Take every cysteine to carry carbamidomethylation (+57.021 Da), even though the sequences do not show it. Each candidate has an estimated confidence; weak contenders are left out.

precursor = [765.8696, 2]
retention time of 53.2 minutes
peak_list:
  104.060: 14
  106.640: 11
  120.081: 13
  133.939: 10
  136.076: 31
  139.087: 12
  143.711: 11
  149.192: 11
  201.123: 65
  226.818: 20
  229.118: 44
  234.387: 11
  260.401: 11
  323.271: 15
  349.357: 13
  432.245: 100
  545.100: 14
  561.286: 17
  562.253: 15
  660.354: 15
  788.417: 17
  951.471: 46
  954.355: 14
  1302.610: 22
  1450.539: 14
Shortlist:
#1 DLSTYYQVEPSTK (99%)
PTMs: none
Molecular formula: C68H103N15O25
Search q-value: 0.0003
Measured neutral mass: 1529.725 Da
Ion assignments:
* 432.245 = y4+
* 561.286 = y5+
* 660.354 = y6+
* 788.417 = y7+
* 951.471 = y8+
* 1302.610 = y11+
* 229.118 = b2+
* 562.253 = b5-H2O+
* 201.123 = a2+
* 136.076 = imm Y

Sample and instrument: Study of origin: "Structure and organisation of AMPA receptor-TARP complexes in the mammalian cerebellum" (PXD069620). Taxon: Sus scrofa domesticus. Conditions of this sample: material: cerebellar synaptosome AMPA receptor complexes; treatment: GluA4 nanobody (Nb74) pull-down. Protease for the digest: trypsin. Tandem mass spectra were obtained on Q Exactive Plus by means of HCD fragmentation.